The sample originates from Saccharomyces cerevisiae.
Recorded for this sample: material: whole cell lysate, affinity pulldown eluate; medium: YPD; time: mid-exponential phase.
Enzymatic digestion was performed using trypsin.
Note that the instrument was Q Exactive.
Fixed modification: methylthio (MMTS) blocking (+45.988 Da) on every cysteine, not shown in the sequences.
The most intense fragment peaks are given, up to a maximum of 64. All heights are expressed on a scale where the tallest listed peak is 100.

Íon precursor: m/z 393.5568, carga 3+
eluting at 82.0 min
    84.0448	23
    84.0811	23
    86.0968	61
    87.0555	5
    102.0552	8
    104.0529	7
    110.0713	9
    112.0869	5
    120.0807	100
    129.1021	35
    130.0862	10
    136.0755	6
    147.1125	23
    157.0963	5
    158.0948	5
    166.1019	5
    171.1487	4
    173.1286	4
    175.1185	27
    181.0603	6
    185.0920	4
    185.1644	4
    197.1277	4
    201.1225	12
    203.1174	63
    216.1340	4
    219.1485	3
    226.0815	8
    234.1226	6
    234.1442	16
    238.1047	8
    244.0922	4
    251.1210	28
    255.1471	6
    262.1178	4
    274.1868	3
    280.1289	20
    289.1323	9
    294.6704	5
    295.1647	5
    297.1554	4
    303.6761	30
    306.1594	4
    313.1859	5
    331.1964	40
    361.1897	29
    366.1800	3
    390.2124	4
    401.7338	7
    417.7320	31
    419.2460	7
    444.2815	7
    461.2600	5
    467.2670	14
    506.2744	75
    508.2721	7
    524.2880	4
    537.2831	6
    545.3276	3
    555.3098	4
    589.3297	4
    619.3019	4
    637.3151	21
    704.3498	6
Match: FKNFPTLPSK, very high, 99%
PTMs: none
Molecular formula: C57H87N13O14
Calculated monoisotopic mass: 1177.6495 Da
Precursor mass error: -0.8 ppm
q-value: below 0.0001
Source protein: Bile pigment transporter 1 (BPT1, P14772)
Protein's organism: Saccharomyces cerevisiae
Measured neutral mass: 1177.649 Da
Labelled peaks:
147.1125 → y1 +K
234.1442 → y2 +S
331.1964 → y3 +P
166.1019 → y3^2+
444.2815 → y4 +L
545.3276 → y5 +T
390.2124 → b3 +FKN
537.2831 → b4 +F
129.1021 → y1-18
130.0862 → y1-17
216.1340 → y2-18
313.1859 → y3-18
157.0963 → y3-18^2+
84.0811 → K-17 immonium
86.0968 → L/I immonium
87.0555 → N immonium
120.0807 → F immonium